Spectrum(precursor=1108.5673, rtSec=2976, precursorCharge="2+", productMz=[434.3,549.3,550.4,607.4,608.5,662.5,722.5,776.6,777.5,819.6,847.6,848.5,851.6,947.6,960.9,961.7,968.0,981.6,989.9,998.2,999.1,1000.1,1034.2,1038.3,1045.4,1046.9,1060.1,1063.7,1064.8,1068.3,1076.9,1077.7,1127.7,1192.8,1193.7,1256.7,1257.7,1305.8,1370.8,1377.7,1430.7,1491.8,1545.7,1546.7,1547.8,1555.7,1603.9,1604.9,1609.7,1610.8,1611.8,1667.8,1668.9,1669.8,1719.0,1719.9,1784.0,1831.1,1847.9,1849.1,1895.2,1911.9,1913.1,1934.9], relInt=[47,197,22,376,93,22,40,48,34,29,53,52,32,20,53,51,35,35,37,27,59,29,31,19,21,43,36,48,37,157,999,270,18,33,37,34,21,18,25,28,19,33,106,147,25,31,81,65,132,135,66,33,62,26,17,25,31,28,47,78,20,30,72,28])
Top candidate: (itraq8)-EDINAIEM(ox)EEDK(itraq8)R
Match probability: 99%
Alternatives: none found
Modified residues: an iTRAQ 8-plex tag on the N-terminus, oxidation on M8 and an iTRAQ 8-plex tag on K12; Molecular formula: C78[13C]14H154N24[15N]2O34S; Error: -2.3 ppm; Intensity explained: 29%; Precursor neutral mass: 2215.120 Da; Stretches of unproven order: E7-E9, K12-R13
Labelled peaks: 607.4 [y2+], 549.3 [b2+], 1610.8 [b11+ isotope], 1609.7 [b11+], 608.5 [y2+ isotope], 847.6 [b5+], 776.6 [b4+], 434.3 [b1+], 722.5 [y3+], 1256.7 [y7+], 1667.8 [y11+], 851.6 [y4+], 819.6 [a5+], 662.5 [b3+], 550.4 [b2+ isotope], 1257.7 [y7+ isotope]

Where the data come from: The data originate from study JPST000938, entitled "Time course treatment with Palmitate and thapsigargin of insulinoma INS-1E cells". The specimen is from Rattus rattus. Peptides were produced with trypsin as the protease. Recorded with CID fragmentation (instrument: LTQ Orbitrap Velos). Fragment m/z values are accurate only to about 0.5.